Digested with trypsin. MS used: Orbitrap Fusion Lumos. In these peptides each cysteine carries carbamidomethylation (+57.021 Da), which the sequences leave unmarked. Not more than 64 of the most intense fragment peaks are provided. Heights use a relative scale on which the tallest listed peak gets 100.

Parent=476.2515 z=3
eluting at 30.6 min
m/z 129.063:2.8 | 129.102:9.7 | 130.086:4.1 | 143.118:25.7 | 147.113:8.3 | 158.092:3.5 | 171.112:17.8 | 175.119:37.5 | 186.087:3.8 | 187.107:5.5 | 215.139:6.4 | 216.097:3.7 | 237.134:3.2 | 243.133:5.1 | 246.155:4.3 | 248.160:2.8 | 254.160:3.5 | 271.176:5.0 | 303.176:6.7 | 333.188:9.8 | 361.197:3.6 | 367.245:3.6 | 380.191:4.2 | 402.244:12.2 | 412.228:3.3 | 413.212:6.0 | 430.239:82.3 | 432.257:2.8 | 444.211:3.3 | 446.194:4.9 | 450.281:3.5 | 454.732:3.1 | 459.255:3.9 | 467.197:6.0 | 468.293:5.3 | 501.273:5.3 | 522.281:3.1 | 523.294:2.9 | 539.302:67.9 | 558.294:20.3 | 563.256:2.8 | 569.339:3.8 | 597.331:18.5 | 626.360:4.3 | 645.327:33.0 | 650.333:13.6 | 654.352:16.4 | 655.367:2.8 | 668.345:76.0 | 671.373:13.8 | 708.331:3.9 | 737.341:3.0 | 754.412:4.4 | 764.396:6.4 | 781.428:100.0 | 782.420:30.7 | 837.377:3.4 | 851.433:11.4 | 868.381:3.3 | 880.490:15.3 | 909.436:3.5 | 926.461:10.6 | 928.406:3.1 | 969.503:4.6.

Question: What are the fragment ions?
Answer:
y1 +R 175.119
y3 +AS 333.188
y4 +P 430.239
y5 +A 501.273
y6 +G 558.294
y7 +S 645.327
b2 +RP 254.160
b3 +L 367.245
b4 +T 468.293
b5 +E 597.331
b6 +G 654.352
b7 +Q 782.420
b9 +SG 926.461
y1-NH3 158.092
y4-H2O 412.228
y4-NH3 413.212
b2-NH3 237.134
b4-H2O 450.281
b7-H2O 764.396
b8-H2O 851.433
b9-NH3 909.436
b9-H2O++ 454.732
a5 569.339
a6 626.360
int SGA 216.097

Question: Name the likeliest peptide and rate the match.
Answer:
* RPLTEGQSGAPASR (0.98)